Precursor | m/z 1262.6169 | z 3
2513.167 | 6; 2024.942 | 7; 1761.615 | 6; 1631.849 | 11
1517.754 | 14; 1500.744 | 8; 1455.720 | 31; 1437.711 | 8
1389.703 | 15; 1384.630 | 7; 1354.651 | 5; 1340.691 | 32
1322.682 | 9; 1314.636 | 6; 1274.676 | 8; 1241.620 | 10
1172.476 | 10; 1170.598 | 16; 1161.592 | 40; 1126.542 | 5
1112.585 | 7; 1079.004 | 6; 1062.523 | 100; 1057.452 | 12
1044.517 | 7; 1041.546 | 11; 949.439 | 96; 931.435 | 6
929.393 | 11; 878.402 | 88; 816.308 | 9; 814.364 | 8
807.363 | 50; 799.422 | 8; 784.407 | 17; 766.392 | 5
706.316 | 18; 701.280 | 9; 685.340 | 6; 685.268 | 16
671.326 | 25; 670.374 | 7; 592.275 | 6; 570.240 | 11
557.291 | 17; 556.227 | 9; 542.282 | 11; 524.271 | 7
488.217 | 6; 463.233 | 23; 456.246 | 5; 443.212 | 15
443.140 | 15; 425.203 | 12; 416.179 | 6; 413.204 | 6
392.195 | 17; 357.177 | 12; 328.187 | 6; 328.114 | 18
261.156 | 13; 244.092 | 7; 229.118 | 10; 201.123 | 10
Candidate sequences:
1. EVVDVEIKEEAVDPDDIEMLQDLVLAATNEAMNK: firm
Mods: none
Calculated mass: 3784.8275 Da
Precursor mass error: +0.4 ppm
Bond coverage: 24 of 33
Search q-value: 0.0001
Observed mass: 3784.829 Da
Order taken from the database: E1-V2, K8-E9, E10-A11, P14-E18, M19-L20, N33-K34
Assigned peaks:
ion	m/z
y10	1062.52
y9	949.44
y8	878.40
y7	807.36
y11	1161.59
b12	1340.69
b13	1455.72
b6	671.33
y4	463.23
int. DPD	328.11
y6	706.32
y3	392.20
b7	784.41
b4	443.21
int. DPDD	443.14
y13	1389.70
y14	1517.75
y2	261.16
int. LQD	357.18
b4-H2O	425.20
b9	1041.55
int. PDDIE	570.24
b5	542.28
b11	1241.62
b2	229.12
a2	201.12
int. PDDIEM	701.28
b12-H2O	1322.68
y12	1274.68
b13-H2O	1437.71
y14-NH3	1500.74
b5-H2O	524.27
y10-H2O	1044.52
int. QD	244.09
b18	2024.94
int. MLQD	488.22
int. ATNE	416.18
y5	592.28
b3	328.19
y9-H2O	931.44
int. QDLV	456.25
b7-H2O	766.39

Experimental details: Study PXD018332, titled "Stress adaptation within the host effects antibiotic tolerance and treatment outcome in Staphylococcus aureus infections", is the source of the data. The sample derives from Staphylococcus aureus. Experimental condition: extract: insoluble protein fraction, trypsin digest. The peptides come from proteins digested with trypsin. Instrument for these spectra: Q Exactive.